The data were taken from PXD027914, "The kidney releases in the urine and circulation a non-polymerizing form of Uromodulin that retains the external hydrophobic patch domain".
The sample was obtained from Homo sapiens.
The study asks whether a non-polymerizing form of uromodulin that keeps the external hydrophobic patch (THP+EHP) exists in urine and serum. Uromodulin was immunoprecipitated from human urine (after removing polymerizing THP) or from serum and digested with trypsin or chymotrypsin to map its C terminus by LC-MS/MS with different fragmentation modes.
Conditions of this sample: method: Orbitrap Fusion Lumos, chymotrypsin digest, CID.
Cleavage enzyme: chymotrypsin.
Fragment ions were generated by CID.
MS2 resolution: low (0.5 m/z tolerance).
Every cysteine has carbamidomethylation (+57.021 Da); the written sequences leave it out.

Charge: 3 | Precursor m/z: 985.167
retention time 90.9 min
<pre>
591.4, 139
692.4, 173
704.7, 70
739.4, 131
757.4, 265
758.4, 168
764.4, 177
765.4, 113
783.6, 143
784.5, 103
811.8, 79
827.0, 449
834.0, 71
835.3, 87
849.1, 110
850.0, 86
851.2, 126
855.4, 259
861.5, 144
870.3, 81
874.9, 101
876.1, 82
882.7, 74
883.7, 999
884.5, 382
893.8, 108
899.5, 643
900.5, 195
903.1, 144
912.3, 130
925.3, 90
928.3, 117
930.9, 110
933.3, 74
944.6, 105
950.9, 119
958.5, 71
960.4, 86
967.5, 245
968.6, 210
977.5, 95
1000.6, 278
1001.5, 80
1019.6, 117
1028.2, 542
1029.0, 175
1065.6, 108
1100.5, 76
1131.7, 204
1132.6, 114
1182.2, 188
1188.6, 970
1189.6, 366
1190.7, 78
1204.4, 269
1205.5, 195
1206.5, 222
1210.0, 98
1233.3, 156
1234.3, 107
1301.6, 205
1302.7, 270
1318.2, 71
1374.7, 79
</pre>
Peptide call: KHLIVTPSGCGEQNMIGMTPTVIAVHY 99%
Mods: only the fixed ones | Elemental formula: C129H209N35O38S3 | Share of listed intensity explained: 50% | Bond coverage: 11 of 26 | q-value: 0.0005 | Protein match: Complement C3 (C3, P01024) | Species: Homo sapiens | Measured neutral mass: 2952.479 Da
Fragment assignments:
b5: 591.4
b6: 692.4
b13^2: 704.7
b15^2: 827.0
b16^2: 883.7
y8: 899.5
y8 M+1: 900.5
b17^2: 912.3
y17^2: 930.9
b18^2: 977.5
y9: 1000.6
y9 M+1: 1001.5
b19^2: 1028.2
y21^2 or y10: 1131.7
y22^2: 1182.2
y11: 1188.6
y11 M+1: 1189.6
b23^2: 1233.3
y12: 1301.6
b25^2: 1318.2